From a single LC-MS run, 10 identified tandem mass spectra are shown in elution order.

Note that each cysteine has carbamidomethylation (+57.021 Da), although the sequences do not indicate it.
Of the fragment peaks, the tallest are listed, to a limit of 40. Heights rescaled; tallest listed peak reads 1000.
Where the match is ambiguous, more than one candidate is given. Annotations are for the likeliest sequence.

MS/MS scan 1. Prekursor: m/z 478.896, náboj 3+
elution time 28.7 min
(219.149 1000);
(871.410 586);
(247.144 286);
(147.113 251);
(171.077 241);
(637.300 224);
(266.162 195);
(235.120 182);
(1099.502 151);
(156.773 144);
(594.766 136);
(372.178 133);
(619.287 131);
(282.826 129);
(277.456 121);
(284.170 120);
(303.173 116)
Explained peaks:
* 147.113 = y1
* 284.170 = y2
* 637.300 = y5
* 871.410 = y7
* 594.766 = y10^2
* 247.144 = b2
* 619.287 = y5-18
* 219.149 = a2
* 235.120 = PH internal
* 372.178 = PHH internal
ID: VFSTEPHHSEHK
Confidence: good
PTMs: none | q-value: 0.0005 | Precursor neutral mass: 1433.666 Da

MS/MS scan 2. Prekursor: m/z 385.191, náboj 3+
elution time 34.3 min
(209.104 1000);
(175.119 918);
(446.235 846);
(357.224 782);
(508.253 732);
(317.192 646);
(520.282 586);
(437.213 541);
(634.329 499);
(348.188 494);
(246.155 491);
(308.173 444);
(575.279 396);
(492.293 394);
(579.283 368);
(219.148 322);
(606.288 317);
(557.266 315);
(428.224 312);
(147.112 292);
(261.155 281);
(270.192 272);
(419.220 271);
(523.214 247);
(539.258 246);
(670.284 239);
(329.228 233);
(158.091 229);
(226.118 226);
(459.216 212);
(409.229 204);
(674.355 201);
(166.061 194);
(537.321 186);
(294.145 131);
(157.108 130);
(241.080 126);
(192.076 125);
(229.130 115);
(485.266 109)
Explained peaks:
* 175.119 = y1
* 246.155 = y2
* 317.192 = y3
* 446.235 = y4
* 575.279 = y5
* 209.104 = b2
* 308.173 = b3
* 437.213 = b4
* 508.253 = b5
* 579.283 = b6
* 157.108 = y1-18
* 158.091 = y1-17
* 229.130 = y2-17
* 428.224 = y4-18
* 557.266 = y5-18
ID: AHVEAAEEAAR
Confidence: firm
PTMs: none | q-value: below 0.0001 | Precursor neutral mass: 1152.551 Da

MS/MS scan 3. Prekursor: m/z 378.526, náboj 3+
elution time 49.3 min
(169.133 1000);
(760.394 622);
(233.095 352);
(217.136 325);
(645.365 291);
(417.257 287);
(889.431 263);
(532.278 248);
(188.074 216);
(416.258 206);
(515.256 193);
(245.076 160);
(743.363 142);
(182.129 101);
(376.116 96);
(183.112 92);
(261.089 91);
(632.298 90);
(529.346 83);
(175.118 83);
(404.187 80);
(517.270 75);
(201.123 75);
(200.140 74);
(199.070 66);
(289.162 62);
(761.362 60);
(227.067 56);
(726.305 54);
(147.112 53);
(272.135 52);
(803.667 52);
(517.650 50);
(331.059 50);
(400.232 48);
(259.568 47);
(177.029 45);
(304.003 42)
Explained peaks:
* 147.112 = y1
* 417.257 = y3
* 532.278 = y4
* 645.365 = y5
* 760.394 = y6
* 889.431 = y7
* 400.232 = y3-17
* 515.256 = y4-17
* 743.363 = y6-17
* 217.136 = a2
* 227.067 = ED-18 internal
* 233.095 = ME-28 internal
* 245.076 = ED internal
* 261.089 = ME internal
* 272.135 = DR internal
* 376.116 = MED internal
ID: LMEDLDRNK
Confidence: firm
PTMs: none | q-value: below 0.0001 | Precursor neutral mass: 1132.556 Da

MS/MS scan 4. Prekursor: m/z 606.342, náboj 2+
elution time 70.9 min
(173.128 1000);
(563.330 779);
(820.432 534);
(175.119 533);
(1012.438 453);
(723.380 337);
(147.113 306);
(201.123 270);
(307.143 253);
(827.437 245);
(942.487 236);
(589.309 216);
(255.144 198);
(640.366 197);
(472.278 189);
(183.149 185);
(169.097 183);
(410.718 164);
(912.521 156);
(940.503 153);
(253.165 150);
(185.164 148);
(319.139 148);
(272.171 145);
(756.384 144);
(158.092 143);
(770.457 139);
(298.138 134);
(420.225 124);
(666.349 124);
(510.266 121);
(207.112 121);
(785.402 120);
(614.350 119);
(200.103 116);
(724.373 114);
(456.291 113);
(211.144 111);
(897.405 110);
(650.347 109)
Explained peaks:
* 175.119 = y1
* 272.171 = y2
* 456.291 = y4
* 942.487 = y8
* 756.384 = b6
* 940.503 = b8
* 158.092 = y1-17
* 255.144 = y2-17
* 253.165 = b2-17
ID: IRDIEEAIPR
Confidence: firm
PTMs: none | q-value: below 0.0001 | Precursor neutral mass: 1210.669 Da

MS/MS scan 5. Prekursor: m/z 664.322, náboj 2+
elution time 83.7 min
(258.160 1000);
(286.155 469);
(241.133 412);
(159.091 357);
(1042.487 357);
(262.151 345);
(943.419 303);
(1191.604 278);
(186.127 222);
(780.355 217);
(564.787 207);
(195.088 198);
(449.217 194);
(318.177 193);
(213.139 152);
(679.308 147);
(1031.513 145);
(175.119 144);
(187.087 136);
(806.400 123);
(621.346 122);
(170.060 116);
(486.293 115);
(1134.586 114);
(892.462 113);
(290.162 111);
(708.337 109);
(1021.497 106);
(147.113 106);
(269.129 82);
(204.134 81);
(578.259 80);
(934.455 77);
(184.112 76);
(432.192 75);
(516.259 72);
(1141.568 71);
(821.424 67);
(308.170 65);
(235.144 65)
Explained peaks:
* 147.113 = y1
* 204.134 = y2
* 318.177 = y3
* 449.217 = y4
* 578.259 = y5
* 679.308 = y6
* 780.355 = y7
* 943.419 = y8
* 1042.487 = y9
* 286.155 = b2
* 432.192 = y4-17
* 258.160 = a2
* 159.091 = immonium W
ID: WVVYTTEMNGK
Confidence: firm
PTMs: none | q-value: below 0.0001 | Precursor neutral mass: 1326.629 Da

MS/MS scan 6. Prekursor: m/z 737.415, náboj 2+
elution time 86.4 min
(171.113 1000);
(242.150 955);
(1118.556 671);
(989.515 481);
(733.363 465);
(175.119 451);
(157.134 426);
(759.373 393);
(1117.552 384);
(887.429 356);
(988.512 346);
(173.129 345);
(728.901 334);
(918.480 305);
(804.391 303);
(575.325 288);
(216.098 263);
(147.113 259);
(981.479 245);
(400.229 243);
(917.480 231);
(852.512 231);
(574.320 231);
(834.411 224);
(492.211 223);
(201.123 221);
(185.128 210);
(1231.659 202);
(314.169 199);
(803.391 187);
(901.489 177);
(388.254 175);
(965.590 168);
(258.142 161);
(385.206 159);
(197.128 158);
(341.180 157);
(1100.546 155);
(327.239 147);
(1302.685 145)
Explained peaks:
* 175.119 = y1
* 400.229 = y3
* 216.098 = b2
* 492.211 = b4
* 965.590 = y8-17
* 728.901 = p-17^2
ID: NTFELITVRPQR
Confidence: good
PTMs: none | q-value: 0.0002 | Precursor neutral mass: 1472.815 Da

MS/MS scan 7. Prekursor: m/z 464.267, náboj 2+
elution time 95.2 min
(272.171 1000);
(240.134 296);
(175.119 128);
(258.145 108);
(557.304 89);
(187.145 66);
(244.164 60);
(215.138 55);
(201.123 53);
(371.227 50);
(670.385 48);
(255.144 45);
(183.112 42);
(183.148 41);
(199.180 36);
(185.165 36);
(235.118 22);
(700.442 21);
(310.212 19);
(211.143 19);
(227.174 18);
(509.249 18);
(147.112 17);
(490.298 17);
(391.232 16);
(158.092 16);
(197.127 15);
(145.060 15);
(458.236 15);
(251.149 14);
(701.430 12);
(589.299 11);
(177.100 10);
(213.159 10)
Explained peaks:
* 175.119 = y1
* 272.171 = y2
* 557.304 = y5
* 670.385 = y6
* 145.060 = b2
* 258.145 = b3
* 371.227 = b4
* 158.092 = y1-17
* 255.144 = y2-17
* 240.134 = b3-18
* 183.112 = SL-18 internal
* 183.148 = LP-28 internal
* 199.180 = LL-28 internal
* 201.123 = SL internal
* 211.143 = LP internal
* 227.174 = LL internal
ID: GSLLPTSPR
Confidence: firm
PTMs: none | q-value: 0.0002 | Precursor neutral mass: 926.519 Da

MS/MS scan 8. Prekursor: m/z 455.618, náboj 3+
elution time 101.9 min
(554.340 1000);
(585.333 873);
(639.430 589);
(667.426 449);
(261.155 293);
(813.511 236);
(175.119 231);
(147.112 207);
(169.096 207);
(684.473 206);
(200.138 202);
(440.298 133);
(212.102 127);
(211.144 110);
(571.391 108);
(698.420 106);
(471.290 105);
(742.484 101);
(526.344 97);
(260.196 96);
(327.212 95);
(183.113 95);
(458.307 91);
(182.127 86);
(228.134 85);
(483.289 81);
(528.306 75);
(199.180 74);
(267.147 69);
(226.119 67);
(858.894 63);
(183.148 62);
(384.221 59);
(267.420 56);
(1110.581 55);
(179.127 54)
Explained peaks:
* 147.112 = y1
* 261.155 = y3
* 471.290 = y5
* 528.306 = y6
* 585.333 = y7
* 698.420 = y8
* 327.212 = b3
* 440.298 = b4
* 554.340 = b5
* 667.426 = b6
* 526.344 = a5
* 639.430 = a6
* 183.148 = PL-28 internal
* 200.138 = IN-28 internal
* 211.144 = PL internal
* 212.102 = GGP internal
* 228.134 = IN internal
ID: RLGINLLGGPLGGK
Confidence: firm
PTMs: none | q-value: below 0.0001 | Precursor neutral mass: 1363.832 Da

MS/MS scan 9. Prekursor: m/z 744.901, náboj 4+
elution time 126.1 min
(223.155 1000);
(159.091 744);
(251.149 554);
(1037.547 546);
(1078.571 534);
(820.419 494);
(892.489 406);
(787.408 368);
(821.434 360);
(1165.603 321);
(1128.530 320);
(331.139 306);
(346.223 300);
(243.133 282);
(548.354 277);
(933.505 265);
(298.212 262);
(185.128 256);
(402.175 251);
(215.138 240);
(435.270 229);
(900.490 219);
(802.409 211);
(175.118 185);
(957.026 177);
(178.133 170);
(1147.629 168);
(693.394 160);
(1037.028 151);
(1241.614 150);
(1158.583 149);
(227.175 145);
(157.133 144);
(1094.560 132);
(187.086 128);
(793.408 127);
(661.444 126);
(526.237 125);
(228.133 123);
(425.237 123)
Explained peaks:
* 175.118 = y1
* 787.408 = y6
* 900.490 = y7
* 1037.547 = y8
* 957.026 = y16^2
* 1037.028 = y17^2
* 1094.560 = y18^2
* 1158.583 = y19^2
* 251.149 = b2
* 435.270 = b4
* 548.354 = b5
* 661.444 = b6
* 346.223 = b3-18
* 223.155 = a2
* 298.212 = ILA internal
ID: HILAILQDCPSLRPPIDHLCELLPR
Confidence: good
PTMs: only the fixed ones | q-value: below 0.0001 | Precursor neutral mass: 2975.575 Da

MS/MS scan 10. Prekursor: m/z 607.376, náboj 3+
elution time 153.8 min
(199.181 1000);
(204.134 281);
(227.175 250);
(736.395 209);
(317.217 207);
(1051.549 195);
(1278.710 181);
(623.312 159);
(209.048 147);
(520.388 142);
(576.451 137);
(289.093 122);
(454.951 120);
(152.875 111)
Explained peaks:
* 204.134 = y2
* 317.217 = y3
* 227.175 = b2
* 736.395 = b7
* 199.181 = a2
ID: ILGDLSHLLAMILLLGK
Confidence: good
PTMs: none | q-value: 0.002 | Precursor neutral mass: 1819.106 Da

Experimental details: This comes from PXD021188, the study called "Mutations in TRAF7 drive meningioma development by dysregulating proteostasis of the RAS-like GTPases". The sample is from Homo sapiens. Recorded for this sample: material: primary meningeal cells; extract: tryptic digest, total proteome. The enzyme used for digestion was trypsin. Data were collected on Q Exactive HF.